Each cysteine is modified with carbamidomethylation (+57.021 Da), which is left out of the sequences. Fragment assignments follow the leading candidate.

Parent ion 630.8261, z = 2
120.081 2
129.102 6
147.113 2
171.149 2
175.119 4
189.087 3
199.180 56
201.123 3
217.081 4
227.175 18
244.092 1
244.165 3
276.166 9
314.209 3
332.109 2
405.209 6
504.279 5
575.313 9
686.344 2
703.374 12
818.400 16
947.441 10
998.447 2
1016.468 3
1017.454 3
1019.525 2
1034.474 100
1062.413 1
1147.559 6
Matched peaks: 175.119 y1 +R; 276.166 y2 +T; 405.209 y3 +E; 504.279 y4 +V; 575.313 y5 +A; 703.374 y6 +Q; 818.400 y7 +D; 947.441 y8 +E; 1034.474 y9 +S; 1147.559 y10 +I; 227.175 b2 +II; 314.209 b3 +S; 1016.468 y9-18; 1017.454 y9-17; 199.180 a2; 189.087 int(SE-28); 201.123 int(IS); 217.081 int(SE); 244.092 int(DQ); 332.109 int(SED)
Sequence: IISEDQAVETR
Certainty: confident
Formula: C52H89N15O21
Monoisotopic mass: 1259.6357 Da
Mass error: +1.5 ppm
Cleavages seen: 10 of 10
Organism: Stylophora pistillata
Measured neutral mass: 1259.638 Da
Residues the ladder does not order: none

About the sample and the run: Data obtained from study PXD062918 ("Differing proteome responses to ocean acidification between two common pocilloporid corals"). Sample organism: Stylophora pistillata. The sample: material: whole body tissue; treatment: seawater pCO2 ~940 ppm; time: 62 days; medium: seawater at 28 C; method: Q Exactive HF, label-free. For digestion, trypsin was used. Spectra were acquired by HCD fragmentation.